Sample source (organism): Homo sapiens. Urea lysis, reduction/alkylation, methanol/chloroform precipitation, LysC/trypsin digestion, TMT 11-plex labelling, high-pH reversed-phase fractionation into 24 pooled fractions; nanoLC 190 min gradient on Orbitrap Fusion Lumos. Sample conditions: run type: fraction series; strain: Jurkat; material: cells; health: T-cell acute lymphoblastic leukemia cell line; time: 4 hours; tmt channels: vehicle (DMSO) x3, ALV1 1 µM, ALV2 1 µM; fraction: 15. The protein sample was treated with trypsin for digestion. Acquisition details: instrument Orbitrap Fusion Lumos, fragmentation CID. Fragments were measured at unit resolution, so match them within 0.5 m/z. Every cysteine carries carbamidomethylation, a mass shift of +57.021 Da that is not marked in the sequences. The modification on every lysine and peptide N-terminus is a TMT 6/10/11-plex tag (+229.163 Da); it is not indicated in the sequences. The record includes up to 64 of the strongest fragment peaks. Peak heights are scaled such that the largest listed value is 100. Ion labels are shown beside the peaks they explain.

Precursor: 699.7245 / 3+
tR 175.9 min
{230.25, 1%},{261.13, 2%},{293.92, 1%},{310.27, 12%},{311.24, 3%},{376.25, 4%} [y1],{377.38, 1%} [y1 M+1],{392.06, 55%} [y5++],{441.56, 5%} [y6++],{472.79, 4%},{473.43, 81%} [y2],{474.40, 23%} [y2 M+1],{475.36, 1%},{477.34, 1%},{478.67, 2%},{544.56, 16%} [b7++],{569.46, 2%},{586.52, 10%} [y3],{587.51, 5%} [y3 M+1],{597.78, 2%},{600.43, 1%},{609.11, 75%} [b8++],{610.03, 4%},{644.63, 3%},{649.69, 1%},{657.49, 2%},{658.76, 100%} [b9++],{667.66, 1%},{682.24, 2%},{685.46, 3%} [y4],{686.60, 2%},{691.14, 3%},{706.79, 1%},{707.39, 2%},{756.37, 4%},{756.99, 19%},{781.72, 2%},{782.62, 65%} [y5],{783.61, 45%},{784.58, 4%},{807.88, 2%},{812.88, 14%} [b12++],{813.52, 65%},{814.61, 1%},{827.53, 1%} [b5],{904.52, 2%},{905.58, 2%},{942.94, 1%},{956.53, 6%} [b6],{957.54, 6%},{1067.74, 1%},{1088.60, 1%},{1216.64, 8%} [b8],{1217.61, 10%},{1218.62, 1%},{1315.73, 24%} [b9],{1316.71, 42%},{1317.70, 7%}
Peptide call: PLEEEEMEVPVLPK 99%
Modified residues: only the fixed ones
Elemental formula: C89[13C]8H159N17[15N]2O29S
Intensity explained: 65%
Cleavages seen: 9 of 13
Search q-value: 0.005
Protein's organism: Homo sapiens
Precursor neutral mass: 2096.152 Da
Order not fixed by the main ion series: P1-E5